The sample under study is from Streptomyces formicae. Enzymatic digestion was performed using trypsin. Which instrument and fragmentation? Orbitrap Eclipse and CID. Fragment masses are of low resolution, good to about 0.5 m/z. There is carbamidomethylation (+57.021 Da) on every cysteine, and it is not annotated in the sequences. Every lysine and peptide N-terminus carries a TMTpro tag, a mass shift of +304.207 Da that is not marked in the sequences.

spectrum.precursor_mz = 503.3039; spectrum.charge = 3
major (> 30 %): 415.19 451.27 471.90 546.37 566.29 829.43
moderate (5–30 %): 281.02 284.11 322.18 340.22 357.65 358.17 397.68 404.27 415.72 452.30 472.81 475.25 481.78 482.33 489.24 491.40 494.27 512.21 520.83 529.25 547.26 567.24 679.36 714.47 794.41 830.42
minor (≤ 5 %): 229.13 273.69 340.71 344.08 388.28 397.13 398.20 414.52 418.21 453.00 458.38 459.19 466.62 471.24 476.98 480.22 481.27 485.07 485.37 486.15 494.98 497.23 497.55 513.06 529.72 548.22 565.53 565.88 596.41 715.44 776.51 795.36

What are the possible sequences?
LQPADLDK
Est. probability: 99%

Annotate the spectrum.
{"471.90": "b6^2", "566.29": "y2", "546.37": "b2", "451.27": "y1", "415.19": "b5^2", "829.43": "b5", "481.78": "y6^2", "357.65": "b4^2", "529.25": "b7^2 or b2-17", "340.22": "y3^2", "794.41": "y4", "397.68": "y4^2", "567.24": "y2 isotope", "679.36": "y3", "547.26": "b2 isotope", "322.18": "b3^2", "714.47": "b4", "830.42": "b5 isotope", "452.30": "y1 isotope", "418.21": "b1", "795.36": "y4 isotope", "715.44": "b4 isotope"}

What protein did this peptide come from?
Desferrioxamine E transporter (KY5_2920, A0A291Q8Q3), residues 298 to 305.